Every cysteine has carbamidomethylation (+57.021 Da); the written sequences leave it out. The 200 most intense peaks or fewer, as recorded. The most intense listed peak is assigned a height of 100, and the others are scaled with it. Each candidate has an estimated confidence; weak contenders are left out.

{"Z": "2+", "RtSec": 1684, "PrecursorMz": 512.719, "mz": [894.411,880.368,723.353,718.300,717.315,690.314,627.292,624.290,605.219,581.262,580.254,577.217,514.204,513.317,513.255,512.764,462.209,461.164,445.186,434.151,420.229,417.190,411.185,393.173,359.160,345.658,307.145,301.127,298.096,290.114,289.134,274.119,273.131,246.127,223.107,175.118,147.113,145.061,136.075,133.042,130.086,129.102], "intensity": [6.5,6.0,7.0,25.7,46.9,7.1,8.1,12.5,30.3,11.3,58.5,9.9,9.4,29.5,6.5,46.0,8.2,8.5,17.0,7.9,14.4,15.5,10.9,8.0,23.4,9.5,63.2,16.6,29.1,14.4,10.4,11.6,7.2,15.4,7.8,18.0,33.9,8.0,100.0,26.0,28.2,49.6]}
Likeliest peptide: GSYHCICK [almost certain]
Calculated mass: 1023.4266 Da | Matched intensity: 74% | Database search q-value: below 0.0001
Ion assignments:
y1-H2O 129.102
y1-NH3 130.086
immonium C(cam) 133.042
immonium Y 136.075
b2 145.061
y1 147.113
y2-H2O 289.134
b3-H2O 290.114
internal HC 298.096
internal YH 301.127
y2 307.145
y5(2+) 359.160
a4 417.190
y3 420.229
internal CIC 434.151
b4 445.186
internal YHC 461.164
a5 577.217
y4 580.254
y4 isotope 581.262
b5 605.219
y5 717.315
b6 718.300
y6 880.368

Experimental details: Source organism: Rattus norvegicus. The study asks how sympathetic neurons affect cardiomyocyte network dynamics and conduction, using neonatal rat cardiomyocyte monocultures and sympathetic stellate neuron–cardiomyocyte co-cultures. Label-free proteomics compared co-cultures with myocyte monocultures. Only the co-culture runs are in this set. The peptides result from digestion with trypsin. Note that the instrument was Q Exactive.